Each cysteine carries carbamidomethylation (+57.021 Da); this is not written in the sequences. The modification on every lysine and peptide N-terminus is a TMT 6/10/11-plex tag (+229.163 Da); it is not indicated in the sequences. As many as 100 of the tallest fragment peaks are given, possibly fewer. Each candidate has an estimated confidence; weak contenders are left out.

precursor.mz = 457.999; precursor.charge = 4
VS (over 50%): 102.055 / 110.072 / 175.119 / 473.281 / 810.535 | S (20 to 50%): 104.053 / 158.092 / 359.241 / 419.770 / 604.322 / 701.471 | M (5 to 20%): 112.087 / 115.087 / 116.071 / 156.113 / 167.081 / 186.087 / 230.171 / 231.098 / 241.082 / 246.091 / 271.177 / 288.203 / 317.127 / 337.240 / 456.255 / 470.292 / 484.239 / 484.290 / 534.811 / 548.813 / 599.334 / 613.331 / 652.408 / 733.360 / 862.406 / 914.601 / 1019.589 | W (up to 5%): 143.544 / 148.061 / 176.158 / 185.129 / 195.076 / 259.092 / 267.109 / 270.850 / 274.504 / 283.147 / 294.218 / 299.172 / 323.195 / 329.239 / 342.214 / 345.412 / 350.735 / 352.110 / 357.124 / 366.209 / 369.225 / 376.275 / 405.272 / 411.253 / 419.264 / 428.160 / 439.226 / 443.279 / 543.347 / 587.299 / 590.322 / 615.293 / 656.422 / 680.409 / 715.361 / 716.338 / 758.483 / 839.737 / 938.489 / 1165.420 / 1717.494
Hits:
* KNHEEEMNALR - firm, 99%
Modifications: only the fixed ones | Elemental formula: C71[13C]8H131N21[15N]2O24S | Residues the ladder does not order: none
Interpreted peaks: y1 = 175.119, y2 = 288.203, y3 = 359.241, y4 = 473.281, y5 = 604.322, y6 = 733.360, y7 = 862.406, b1++ = 294.218, b2 = 701.471, b3++ = 419.770, b4++ = 484.290, b4+++ = 323.195, b5++ = 548.813, b5+++ = 366.209, b6++ = 613.331, y1-NH3 = 158.092, y2-NH3 = 271.177, y3-NH3 = 342.214, y4-NH3 = 456.255, y5-NH3 = 587.299, y6-H2O = 715.361, y6-NH3 = 716.338, b3-NH3++ = 411.253, a3 = 810.535, int(AL) = 185.129, int(NA) = 186.087, int(EE-CO) = 231.098, int(EE-H2O) = 241.082, int(MN) = 246.091, int(EE) = 259.092, int(HE) = 267.109, int(NAL) = 299.172, int(MNA) = 317.127, E immonium = 102.055, M immonium = 104.053, H immonium = 110.072, R-NH3 immonium = 112.087, tag ion = 230.171

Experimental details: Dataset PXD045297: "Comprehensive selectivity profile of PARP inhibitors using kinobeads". Sample from Homo sapiens. Experimental condition: material: lysate mix of HEK293, K-562, HepG2 cells and placenta; method: kinobeads pull-down, TMT labelled. Digested with trypsin.